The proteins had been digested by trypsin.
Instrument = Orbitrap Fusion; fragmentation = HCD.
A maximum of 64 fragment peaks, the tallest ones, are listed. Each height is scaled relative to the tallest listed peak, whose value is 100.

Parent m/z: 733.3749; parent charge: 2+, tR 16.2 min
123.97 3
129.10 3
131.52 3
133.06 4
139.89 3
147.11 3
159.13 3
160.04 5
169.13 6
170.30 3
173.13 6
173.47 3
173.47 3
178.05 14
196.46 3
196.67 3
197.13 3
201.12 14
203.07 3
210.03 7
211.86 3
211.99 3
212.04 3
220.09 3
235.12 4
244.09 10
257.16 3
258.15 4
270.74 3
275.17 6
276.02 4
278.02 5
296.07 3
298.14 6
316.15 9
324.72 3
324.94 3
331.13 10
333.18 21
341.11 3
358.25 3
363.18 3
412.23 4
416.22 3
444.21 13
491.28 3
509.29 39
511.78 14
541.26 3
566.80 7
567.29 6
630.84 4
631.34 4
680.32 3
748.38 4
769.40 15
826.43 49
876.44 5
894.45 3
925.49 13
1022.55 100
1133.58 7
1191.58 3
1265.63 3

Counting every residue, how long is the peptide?
13 residues long.

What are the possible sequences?
LSDQPVGPYPHQK [99%]

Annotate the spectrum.
129.10 = y1-H2O, 147.11 = y1, 169.13 = internal PV-CO, 173.13 = a2, 197.13 = internal PV, 201.12 = b2, 203.07 = internal SD, 235.12 = internal PH, 244.09 = internal DQ, 257.16 = y2-H2O, 258.15 = y2-NH3, 275.17 = y2, 298.14 = b3-H2O, 316.15 = b3, 331.13 = internal SDQ, 363.18 = internal PHQ, 412.23 = y3, 416.22 = a4, 444.21 = b4, 491.28 = y4-H2O, 509.29 = y4, 511.78 = y9^2, 541.26 = b5, 567.29 = y10-NH3^2, 769.40 = y6, 826.43 = y7, 925.49 = y8, 1022.55 = y9, 1133.58 = y10-NH3, 1191.58 = b11, 1265.63 = y11

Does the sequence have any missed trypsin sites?
Missed cleavages: none.

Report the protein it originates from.
Hydrazine synthase subunit alpha (kuste2861, Q1Q0T2, Kuenenia stuttgartiensis), residues 465 to 477.

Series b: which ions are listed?
b2, b3, b4, b5 and b11.